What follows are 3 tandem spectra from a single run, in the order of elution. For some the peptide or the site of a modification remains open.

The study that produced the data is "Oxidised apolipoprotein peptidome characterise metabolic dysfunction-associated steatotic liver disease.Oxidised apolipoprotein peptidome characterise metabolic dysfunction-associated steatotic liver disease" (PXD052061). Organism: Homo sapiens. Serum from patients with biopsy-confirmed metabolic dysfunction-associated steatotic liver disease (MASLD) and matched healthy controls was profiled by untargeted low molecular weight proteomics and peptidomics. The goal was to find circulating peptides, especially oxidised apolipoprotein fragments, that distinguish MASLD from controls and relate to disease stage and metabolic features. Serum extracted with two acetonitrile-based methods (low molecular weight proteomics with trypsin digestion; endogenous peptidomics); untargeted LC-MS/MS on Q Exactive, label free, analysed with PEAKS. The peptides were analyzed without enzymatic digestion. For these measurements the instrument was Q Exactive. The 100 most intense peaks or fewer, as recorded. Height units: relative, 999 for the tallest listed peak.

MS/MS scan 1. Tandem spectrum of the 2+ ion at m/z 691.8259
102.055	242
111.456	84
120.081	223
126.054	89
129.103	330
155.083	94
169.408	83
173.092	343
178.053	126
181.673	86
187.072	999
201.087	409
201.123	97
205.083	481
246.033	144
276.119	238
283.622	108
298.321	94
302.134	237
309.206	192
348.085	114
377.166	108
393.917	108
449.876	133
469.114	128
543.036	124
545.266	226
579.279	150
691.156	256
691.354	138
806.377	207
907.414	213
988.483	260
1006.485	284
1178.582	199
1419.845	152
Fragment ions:
102.055: imm. E
120.081: imm. F
155.083: TA-H2O internal
173.092: TA internal
187.072: y2-H2O
201.087: AE internal
201.123: TV internal
205.083: y2
276.119: y3
302.134: TAE internal
377.166: y4
545.266: b10-H2O++
806.377: b7
907.414: b8
988.483: b9-H2O
1006.485: b9
1178.582: b11
First choice: TKENEGFTVTAEG (strong)
Molecular formula: C58H91N15O24
Monoisotopic mass: 1381.6361 Da
Matched intensity: 65%
Protein: Complement C3 (C3, P01024)
Measured neutral mass: 1381.637 Da

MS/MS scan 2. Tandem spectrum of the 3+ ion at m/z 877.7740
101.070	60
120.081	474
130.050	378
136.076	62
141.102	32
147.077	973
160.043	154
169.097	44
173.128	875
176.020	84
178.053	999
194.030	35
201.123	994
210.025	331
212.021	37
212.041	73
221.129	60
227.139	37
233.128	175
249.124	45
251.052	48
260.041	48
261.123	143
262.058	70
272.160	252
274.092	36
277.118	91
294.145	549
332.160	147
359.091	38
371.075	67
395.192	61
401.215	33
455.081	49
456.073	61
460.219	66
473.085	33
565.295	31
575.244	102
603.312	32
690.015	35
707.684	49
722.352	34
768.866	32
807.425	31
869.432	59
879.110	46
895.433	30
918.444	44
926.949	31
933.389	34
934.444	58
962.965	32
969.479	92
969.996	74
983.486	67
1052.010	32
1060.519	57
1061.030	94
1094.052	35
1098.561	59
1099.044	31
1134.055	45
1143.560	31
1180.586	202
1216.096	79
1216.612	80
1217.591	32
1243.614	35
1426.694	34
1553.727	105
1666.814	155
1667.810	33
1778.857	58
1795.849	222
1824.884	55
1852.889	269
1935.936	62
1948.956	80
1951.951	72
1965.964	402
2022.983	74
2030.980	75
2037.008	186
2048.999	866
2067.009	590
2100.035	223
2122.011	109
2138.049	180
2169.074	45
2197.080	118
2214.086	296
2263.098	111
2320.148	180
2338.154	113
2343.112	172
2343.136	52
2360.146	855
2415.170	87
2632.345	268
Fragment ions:
101.070: imm. Q
120.081: imm. F
130.050: y1-NH3
136.076: imm. Y
141.102: AP-CO internal
147.077: y1
169.097: AP internal
173.128: a2
201.123: b2
221.129: TF-CO internal
233.128: PY-CO internal
249.124: TF internal
261.123: PY internal
272.160: b3
277.118: y2-NH3
294.145: y2
332.160: APY internal
395.192: y3
460.219: PYAQ internal
565.295: y5
575.244: PYAQD internal
603.312: b6
807.425: y7
1180.586: y20++
1216.096: y21++
1824.884: b16
2048.999: b18-H2O
2067.009: b18
2100.035: y18
2263.098: y19
2320.148: b21-H2O
2338.154: b21
2343.136: y20-NH3
2360.146: y20
First choice: SLAPYAQDTQEKLNHQLEGLTFQ (very strong)
Molecular formula: C116H179N31O39
Monoisotopic mass: 2630.2976 Da
Matched intensity: 58%
Protein: Apolipoprotein A-IV (APOA4, P06727)
Measured neutral mass: 2630.300 Da

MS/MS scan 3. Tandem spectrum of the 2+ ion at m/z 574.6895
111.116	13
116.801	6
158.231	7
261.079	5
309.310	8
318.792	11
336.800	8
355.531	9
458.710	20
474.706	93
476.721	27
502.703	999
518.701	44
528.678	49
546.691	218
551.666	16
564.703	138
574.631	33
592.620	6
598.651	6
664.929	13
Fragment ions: -
First choice: no peptide assigned
Measured neutral mass: 1147.364 Da